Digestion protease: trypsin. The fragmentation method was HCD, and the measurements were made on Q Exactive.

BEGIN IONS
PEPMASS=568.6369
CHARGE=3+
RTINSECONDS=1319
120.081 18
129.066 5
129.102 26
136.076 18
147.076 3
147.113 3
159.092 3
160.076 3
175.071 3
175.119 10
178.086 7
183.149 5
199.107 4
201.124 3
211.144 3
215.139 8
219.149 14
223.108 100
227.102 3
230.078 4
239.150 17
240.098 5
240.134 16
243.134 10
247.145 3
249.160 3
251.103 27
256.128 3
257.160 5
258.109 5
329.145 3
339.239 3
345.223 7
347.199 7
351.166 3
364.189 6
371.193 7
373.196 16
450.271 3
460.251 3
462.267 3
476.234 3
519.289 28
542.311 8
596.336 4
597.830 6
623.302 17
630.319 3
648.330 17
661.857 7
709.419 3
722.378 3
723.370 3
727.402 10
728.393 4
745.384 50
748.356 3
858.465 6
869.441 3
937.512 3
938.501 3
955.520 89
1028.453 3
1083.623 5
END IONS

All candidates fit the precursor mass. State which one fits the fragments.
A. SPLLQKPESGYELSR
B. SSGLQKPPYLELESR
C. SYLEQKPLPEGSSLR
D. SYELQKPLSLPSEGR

C, that is, SYLEQKPLPEGSSLR. Series b and y, matched ions: 2 for A, 2 for B, 13 for C and 9 for D.

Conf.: 99%
Peak annotations: 136.08 (immonium Y); 147.08 (int. SS-CO); 175.07 (int. SS); 175.12 (y1); 183.15 (int. PL-CO); 199.11 (int. PE-CO); 201.12 (int. SL); 211.14 (int. PL); 215.14 (int. LE-CO); 223.11 (a2); 227.10 (int. PE); 240.10 (int. EQ-H2O); 243.13 (int. LE); 251.10 (b2); 257.16 (int. QK); 258.11 (int. EQ); 339.24 (int. KPL); 364.19 (b3); 371.19 (int. LEQ); 373.20 (y7 2+); 462.27 (y4); 519.29 (y5); 542.31 (y10 2+); 597.83 (y11-NH3 2+); 630.32 (y6-H2O); 648.33 (y6); 661.86 (y12-H2O 2+); 727.40 (y13 2+); 745.38 (y7); 858.47 (y8); 937.51 (y9-H2O); 938.50 (y9-NH3); 955.52 (y9); 1083.62 (y10)